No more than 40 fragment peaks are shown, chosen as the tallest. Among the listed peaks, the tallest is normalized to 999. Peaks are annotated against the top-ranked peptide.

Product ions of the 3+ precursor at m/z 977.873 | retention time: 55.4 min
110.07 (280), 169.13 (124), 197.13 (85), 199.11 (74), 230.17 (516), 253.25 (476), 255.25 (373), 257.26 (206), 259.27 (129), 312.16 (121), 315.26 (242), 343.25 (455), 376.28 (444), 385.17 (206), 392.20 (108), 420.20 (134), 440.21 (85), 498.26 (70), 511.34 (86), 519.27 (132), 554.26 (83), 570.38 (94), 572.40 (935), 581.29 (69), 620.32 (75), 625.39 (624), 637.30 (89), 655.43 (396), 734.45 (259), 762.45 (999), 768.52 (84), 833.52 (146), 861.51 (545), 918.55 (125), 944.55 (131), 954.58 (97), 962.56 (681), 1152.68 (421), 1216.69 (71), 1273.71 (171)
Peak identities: b5 = 762.45; y3 = 572.40; b7 = 962.56; b4 = 625.39; b6 = 861.51; intact tag = 230.17; b1 = 343.25; y1 = 376.28; y9-CH4SO = 1152.68; y4-CH4SO = 655.43; immonium H = 110.07; a5 = 734.45; a1 = 315.26; internal-PTGE = 385.17; b10 = 1273.71; a6 = 833.52; internal-PANH = 420.20; internal-PANHV = 519.27; b7-H2O = 944.55; internal-PV-CO = 169.13; internal-PVD = 312.16; y7-CH4SO = 954.58; b3 = 511.34; internal-PV = 197.13; internal-PVDQ = 440.21; y5-CH4SO = 768.52; internal-PVDQN = 554.26; internal-PANHVT = 620.32; internal-TP = 199.11; y9 = 1216.69; internal-PTGEI = 498.26
ID: (+229.16)-IPANHVTPVDQNTVPTGEIM(+15.99)PVK(+229.16), probable, 90%
Theoretical neutral mass: 2930.5941 Da; Share of listed intensity explained: 84%; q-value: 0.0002; Protein match: Aldose 1-epimerase (KIW84_010805, A0A9D4YN18); Position in protein: 188-210; Precursor neutral mass: 2930.597 Da

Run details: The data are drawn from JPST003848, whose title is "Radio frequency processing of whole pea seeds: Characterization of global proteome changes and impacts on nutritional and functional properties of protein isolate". The sample comes from Lathyrus oleraceus subsp. oleraceus. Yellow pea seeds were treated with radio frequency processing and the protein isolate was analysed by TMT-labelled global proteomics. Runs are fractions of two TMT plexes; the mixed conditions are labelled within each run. Experimental condition: material: seed protein isolate. The peptides result from digestion with trypsin. The instrument was Q Exactive.